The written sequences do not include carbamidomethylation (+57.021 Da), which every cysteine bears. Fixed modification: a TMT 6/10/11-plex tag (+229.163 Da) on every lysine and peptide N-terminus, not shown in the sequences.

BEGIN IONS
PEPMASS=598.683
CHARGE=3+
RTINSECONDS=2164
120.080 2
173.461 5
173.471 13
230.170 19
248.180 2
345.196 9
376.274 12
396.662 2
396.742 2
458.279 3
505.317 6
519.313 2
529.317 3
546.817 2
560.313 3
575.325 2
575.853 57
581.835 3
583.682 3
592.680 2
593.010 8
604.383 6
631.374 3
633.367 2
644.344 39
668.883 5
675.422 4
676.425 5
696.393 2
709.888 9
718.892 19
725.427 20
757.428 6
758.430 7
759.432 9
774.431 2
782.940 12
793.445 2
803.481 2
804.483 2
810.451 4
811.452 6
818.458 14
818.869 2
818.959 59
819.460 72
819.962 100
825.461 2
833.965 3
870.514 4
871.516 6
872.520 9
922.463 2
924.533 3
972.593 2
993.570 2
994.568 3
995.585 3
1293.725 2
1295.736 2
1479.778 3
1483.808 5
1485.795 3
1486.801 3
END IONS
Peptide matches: not identified
Precursor neutral mass: 1793.027 Da

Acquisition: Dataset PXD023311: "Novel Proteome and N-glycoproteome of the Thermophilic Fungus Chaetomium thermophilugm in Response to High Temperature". organism=Thermochaetoides thermophila. The sample: strain: CGMCC 3.17990; material: mycelium; medium: CCM medium; time: 3 days growth; temperature: 30, 50 and 55 °C mixed in one TMT set; fraction: 4. The peptides result from digestion with trypsin. The fragmentation method was HCD, and the measurements were made on Q Exactive Plus.